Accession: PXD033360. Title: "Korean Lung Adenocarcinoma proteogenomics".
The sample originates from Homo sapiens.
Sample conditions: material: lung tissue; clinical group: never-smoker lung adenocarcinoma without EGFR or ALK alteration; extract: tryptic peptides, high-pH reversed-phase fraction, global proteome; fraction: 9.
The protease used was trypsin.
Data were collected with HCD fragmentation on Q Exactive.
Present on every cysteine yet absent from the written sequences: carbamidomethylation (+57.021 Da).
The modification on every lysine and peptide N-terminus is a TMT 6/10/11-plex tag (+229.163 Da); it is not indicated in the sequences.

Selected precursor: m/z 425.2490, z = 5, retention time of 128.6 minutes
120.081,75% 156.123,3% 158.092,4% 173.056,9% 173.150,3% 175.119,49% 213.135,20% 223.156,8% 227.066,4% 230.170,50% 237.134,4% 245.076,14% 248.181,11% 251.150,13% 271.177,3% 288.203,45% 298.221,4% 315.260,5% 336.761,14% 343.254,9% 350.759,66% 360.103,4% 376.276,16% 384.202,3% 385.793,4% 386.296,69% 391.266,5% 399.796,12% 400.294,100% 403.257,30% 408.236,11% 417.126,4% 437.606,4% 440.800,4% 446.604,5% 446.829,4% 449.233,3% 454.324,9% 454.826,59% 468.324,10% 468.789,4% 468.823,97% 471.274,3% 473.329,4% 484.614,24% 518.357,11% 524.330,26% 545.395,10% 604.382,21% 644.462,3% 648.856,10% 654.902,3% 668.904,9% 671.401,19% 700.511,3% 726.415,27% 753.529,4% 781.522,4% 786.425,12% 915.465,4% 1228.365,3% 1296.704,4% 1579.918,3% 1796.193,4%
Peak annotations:
  120.081 imm. F
  158.092 y1-NH3
  173.056 int. GD
  175.119 y1
  213.135 y3++
  223.156 int. HL-CO
  227.066 int. DE-H2O
  230.170 whole tag
  237.134 int. VH
  245.076 int. DE
  251.150 int. HL
  271.177 y2-NH3
  288.203 y2
  315.260 a1
  343.254 b1
  350.759 b2++
  360.103 int. DED
  384.202 int. FVH
  400.294 b3++
  403.257 b7+++
  408.236 y3-NH3
  417.126 int. GDED
  449.233 y7-H2O++
  468.823 b4++
  484.614 b9+++
  518.357 b5++
  524.330 y4
  604.382 b7++
  668.904 b8++
  671.401 y5
  700.511 b2
  726.415 b9++
  786.425 y6
  915.465 y7
Putative peptide: IKVHVGDEDFVHLR [0.99]
Theoretical neutral mass: 2121.2101 Da; Mass error: -0.7 ppm; Share of listed intensity explained: 73%; Protein's organism: Homo sapiens; Precursor neutral mass: 2121.209 Da; Cleavage: one end was not made by the enzyme